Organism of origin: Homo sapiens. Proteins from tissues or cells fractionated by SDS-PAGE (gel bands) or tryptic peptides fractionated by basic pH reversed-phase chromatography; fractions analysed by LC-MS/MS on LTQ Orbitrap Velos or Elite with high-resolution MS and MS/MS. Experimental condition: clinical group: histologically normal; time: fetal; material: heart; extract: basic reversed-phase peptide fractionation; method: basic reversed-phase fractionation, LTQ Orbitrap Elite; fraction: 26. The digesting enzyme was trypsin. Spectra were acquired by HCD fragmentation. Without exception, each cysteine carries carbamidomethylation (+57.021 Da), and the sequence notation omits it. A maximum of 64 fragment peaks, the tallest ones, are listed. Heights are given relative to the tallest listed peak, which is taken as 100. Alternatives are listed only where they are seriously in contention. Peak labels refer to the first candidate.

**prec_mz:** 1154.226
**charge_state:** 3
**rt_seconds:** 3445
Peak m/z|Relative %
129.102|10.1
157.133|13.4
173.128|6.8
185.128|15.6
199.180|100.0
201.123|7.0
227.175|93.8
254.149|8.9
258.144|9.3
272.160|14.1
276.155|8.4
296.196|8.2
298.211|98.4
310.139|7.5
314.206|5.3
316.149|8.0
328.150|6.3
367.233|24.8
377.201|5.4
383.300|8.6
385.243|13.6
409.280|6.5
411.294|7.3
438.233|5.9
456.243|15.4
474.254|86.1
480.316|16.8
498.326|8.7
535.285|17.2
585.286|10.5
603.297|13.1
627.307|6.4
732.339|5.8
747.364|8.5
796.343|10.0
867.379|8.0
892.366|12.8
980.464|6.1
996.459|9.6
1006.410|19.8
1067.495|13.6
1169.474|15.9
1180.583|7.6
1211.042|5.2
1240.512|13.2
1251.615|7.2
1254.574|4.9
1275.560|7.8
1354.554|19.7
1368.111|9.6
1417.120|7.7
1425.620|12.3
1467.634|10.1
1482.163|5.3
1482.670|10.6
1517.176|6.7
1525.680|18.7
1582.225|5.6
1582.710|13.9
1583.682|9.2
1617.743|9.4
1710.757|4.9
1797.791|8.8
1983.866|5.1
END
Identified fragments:
276.155 y2 +EK
377.201 y3 +T
474.254 y4 +P
603.297 y5 +E
732.339 y6 +E
892.366 y7 +C
1006.410 y8 +N
1169.474 y9 +Y
1240.512 y10 +A
1354.554 y11 +N
1467.634 y12 +I
1710.757 y14 +KD
1797.791 y15 +S
1983.866 y16 +W
1368.111 y23 2+
1425.620 y24 2+ +D
1482.163 y25 2+ +I
1525.680 y26 2+ +S
1582.225 y27 2+ +L
1617.743 y28 2+ +A
227.175 b2 +LI
298.211 b3 +A
411.294 b4 +L
498.326 b5 +S
129.102 y1-H2O
258.144 y2-H2O
456.243 y4-H2O
585.286 y5-H2O
1417.120 y24-NH3 2+
1517.176 y26-NH3 2+
480.316 b5-H2O
199.180 a2
383.300 a4
157.133 int IA-CO
173.128 int LS-CO
185.128 int IA
201.123 int LS
254.149 int ALS-H2O
272.160 int ALS
296.196 int LSI-H2O
310.139 int EPT-H2O
314.206 int LSI
316.149 int SID
328.150 int EPT
385.243 int IALS
1482.670 y25 2+ isotope
Top candidate: LIALSIDSVEDHLAWSKDINAYNCEEPTEK
Reliability: very high, 99%
Molecular formula: C151H234N38O53S
Monoisotopic mass: 3459.6504 Da
Intensity explained: 82%
Cleavages seen: 20 of 29
Species: Homo sapiens
Measured neutral mass: 3459.656 Da
Order not shown by the fragments: S8-A14, K17-D18, E29-K30